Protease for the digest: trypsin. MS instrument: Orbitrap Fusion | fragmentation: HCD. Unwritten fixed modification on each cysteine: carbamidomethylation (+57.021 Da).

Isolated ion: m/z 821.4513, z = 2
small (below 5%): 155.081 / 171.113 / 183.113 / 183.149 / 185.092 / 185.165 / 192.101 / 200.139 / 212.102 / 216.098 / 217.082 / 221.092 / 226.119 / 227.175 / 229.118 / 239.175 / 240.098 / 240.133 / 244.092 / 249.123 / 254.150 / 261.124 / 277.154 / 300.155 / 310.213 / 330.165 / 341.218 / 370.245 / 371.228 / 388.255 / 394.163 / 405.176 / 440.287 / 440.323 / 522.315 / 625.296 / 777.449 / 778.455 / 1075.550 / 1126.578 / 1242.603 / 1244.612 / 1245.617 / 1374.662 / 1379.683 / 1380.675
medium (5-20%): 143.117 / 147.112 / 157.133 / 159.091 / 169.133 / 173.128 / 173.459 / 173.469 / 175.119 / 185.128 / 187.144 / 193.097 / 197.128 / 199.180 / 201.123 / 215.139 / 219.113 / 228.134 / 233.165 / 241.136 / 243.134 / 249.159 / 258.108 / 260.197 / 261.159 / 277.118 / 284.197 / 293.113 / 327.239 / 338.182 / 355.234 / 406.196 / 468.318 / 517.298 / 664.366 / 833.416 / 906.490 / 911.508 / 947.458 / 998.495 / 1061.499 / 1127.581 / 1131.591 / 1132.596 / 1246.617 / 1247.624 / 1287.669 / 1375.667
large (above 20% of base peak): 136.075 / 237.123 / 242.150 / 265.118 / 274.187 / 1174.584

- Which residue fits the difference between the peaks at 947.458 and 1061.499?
  The spacing comes out at 114.041. That corresponds to asparagine (N), residue mass 114.043.

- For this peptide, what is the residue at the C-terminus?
  R, that is, arginine.

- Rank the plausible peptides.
  - AIGIIINNPEFADVR [very strong]

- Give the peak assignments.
  274.187 y2
242.150 b3
1174.584 y10
355.234 b4
1061.499 y9
833.416 y7
1287.669 y11
327.239 a4
175.119 y1
157.133 a2
185.128 b2
284.197 internal IGI
947.458 y8
468.318 b5
341.218 internal IIN
440.323 a5

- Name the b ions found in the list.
  b2, b3, b4 and b5.

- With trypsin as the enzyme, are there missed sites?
  Missed cleavages: none.